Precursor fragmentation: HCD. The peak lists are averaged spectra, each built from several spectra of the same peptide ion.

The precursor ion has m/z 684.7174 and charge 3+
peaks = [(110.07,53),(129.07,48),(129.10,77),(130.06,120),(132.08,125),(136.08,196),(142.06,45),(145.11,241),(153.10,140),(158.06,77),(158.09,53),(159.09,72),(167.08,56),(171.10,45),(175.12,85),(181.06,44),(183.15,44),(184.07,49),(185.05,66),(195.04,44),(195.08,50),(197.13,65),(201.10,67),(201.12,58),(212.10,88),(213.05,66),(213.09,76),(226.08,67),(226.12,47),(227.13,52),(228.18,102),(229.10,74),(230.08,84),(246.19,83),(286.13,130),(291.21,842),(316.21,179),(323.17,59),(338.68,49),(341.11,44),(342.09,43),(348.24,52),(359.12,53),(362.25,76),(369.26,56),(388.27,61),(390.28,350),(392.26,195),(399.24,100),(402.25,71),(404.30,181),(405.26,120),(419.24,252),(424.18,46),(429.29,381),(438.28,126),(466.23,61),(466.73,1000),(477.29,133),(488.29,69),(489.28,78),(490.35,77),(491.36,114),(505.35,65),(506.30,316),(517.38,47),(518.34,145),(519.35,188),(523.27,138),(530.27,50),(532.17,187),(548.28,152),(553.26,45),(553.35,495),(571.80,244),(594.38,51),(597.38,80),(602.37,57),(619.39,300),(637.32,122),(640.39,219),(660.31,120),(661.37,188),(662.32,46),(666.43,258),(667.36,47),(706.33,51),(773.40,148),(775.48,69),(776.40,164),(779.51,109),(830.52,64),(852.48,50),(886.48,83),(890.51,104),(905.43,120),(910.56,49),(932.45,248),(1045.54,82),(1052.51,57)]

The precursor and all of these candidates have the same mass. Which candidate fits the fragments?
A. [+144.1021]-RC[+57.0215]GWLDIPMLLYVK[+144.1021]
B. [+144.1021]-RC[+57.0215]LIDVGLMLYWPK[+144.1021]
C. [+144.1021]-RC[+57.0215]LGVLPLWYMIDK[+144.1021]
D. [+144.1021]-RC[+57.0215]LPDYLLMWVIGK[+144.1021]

A, [+144.1021]-RC[+57.0215]GWLDIPMLLYVK[+144.1021].

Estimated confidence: confident
Ions assigned:
136.08,immonium Y
145.11,cleaved tag
159.09,immonium W
291.21,y(1)
390.28,y(2)
466.73,b(6)^2
523.27,b(7)^2
553.35,y(3)
571.80,b(8)^2
637.32,b(9)^2
666.43,y(4)
779.51,y(5)
910.56,y(6)
932.45,b(6)
1045.54,b(7)